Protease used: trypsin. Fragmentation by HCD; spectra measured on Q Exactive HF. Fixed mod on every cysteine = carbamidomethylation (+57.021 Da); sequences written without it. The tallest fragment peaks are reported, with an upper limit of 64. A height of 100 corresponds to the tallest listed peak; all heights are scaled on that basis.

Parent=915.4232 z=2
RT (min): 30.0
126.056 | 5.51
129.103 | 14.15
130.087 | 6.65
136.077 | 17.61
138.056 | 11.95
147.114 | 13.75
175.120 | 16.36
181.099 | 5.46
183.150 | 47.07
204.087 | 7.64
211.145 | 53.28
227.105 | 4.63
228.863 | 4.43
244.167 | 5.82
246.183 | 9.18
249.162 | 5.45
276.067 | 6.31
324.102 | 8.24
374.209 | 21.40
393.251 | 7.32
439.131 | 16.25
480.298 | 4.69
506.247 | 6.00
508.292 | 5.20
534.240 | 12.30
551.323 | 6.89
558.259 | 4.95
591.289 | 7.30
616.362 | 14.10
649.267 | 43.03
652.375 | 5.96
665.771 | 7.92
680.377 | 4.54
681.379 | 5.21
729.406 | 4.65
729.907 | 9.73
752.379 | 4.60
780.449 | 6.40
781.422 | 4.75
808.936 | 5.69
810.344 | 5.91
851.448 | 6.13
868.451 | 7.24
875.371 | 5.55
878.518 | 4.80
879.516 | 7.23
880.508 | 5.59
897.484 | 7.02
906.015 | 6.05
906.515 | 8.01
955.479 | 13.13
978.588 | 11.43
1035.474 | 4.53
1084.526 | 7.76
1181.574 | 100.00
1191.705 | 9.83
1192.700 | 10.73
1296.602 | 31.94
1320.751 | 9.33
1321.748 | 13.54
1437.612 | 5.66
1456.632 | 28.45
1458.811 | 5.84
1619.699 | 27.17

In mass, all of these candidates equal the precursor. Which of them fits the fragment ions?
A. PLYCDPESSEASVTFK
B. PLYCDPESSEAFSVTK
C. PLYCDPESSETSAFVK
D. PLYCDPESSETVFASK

Choice C (PLYCDPESSETSAFVK). Ion matches (b and y): 17 for A, 17 for B, 21 for C and 18 for D.

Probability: 99%
Matched peaks:
- y_1-H2O, 129.103
- y_1-NH3, 130.087
- imm. Y, 136.077
- y_1, 147.114
- a_2, 183.150
- b_2, 211.145
- int PE, 227.105
- y_2, 246.183
- int CD, 276.067
- int YC, 324.102
- b_3, 374.209
- y_3, 393.251
- int YCD, 439.131
- a_4, 506.247
- b_4, 534.240
- y_5, 551.323
- y_11^2, 591.289
- b_5, 649.267
- y_6, 652.375
- y_7, 781.422
- y_14^2, 810.344
- y_8, 868.451
- b_7, 875.371
- y_9, 955.479
- y_10, 1084.526
- y_11, 1181.574
- y_12, 1296.602
- b_13, 1437.612
- y_13, 1456.632
- y_14, 1619.699